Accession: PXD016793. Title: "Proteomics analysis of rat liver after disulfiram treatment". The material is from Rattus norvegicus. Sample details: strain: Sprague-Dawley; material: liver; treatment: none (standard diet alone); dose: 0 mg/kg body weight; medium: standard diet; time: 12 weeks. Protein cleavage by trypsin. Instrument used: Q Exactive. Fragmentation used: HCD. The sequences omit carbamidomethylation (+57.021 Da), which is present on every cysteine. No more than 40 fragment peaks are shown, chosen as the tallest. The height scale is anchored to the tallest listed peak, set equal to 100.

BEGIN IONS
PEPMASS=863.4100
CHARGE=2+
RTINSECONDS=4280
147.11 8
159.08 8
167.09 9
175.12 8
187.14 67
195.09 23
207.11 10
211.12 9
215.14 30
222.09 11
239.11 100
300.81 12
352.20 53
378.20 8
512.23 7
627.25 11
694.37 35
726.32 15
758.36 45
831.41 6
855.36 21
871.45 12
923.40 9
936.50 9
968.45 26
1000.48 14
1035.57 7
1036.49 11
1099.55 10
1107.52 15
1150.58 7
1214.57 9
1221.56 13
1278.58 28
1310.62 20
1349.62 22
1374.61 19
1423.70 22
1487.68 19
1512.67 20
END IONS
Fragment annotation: 175.12 = y1; 211.12 = a2; 239.11 = b2; 352.20 = b3; 512.23 = b4; 627.25 = b5; 694.37 = y7-CH4SO; 726.32 = b6; 758.36 = y7; 855.36 = b7; 871.45 = y8; 968.45 = b8; 1000.48 = y9; 1099.55 = y10; 1150.58 = y11-CH4SO; 1214.57 = y11; 1310.62 = y12-CH4SO; 1374.61 = y12; 1423.70 = y13-CH4SO; 1487.68 = y13
Proposed sequence: THLCDVEIPGQGPM(+15.99)R (firm, 99%)
Calculated mass: 1724.7974 Da; Error: +4.6 ppm; Matched intensity: 58%; Backbone bonds with an ion: 8 of 14; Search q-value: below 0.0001; Species: Rattus norvegicus; Stretches of unproven order: T1-H2, P9-M14